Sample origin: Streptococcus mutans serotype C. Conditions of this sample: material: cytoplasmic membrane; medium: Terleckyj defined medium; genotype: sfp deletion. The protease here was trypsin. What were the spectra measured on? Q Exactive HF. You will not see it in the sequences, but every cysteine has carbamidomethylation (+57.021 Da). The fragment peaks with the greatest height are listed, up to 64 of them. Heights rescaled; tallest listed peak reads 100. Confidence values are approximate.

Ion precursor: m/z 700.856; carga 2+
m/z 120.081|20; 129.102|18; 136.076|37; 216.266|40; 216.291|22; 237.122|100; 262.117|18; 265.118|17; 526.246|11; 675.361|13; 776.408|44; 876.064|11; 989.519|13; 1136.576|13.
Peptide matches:
#1 TYFNVTTNEIAK | probable, 90%
PTMs: none
Molecular formula: C63H97N15O21
Matched intensity: 78%
Bond coverage: 4 of 11
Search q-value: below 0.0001
Neutral mass: 1399.697 Da
Order taken from the database: T1-Y2, N4-V5, T7-K12
Peak annotations:
* 237.122 = a(2)
* 776.408 = y(7)
* 136.076 = imm(Y)
* 120.081 = imm(F)
* 129.102 = y(1)-H2O
* 262.117 = internal FN
* 265.118 = b(2)
* 675.361 = y(6)
* 1136.576 = y(10)
* 989.519 = y(9)